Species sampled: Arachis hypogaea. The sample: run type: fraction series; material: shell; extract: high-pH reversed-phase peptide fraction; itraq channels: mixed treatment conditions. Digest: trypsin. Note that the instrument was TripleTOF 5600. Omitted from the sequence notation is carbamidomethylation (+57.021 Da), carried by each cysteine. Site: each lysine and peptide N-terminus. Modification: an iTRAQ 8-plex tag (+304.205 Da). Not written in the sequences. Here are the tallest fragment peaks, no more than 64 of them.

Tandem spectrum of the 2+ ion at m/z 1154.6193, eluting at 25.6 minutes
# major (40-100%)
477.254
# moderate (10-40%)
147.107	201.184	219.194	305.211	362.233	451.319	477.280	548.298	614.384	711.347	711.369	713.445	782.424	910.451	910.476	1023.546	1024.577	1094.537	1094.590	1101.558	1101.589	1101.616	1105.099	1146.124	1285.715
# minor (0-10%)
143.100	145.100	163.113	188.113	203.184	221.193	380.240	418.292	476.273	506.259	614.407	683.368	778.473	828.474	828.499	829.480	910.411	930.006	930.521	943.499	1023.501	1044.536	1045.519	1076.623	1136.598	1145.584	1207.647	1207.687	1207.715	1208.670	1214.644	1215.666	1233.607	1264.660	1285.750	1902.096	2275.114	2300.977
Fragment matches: 305.211 whole tag | 362.233 b(1) | 451.319 y(1) | 477.254 b(2) | 548.298 b(3) | 614.384 y(2) | 683.368 a(4) | 711.369 b(4) | 713.445 y(3) | 828.474 y(4) | 910.451 b(6) | 943.499 y(5) | 1023.546 b(7) | 1044.536 y(6) | 1094.590 b(8) | 1101.558 y(7) | 1146.124 prec-NH3^2 | 1207.647 b(9) | 1214.644 y(8) | 1264.660 b(10) | 1285.715 y(9)
Putative peptide: GN[Deamidated]AYAQIAIGTDDVYK, confident
PTMs: deamidation on N2 | Mass error: +1.4 ppm | Share of listed intensity explained: 47% | Backbone bonds with an ion: 14 of 15 | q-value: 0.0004 | Order taken from the database: A5-Q6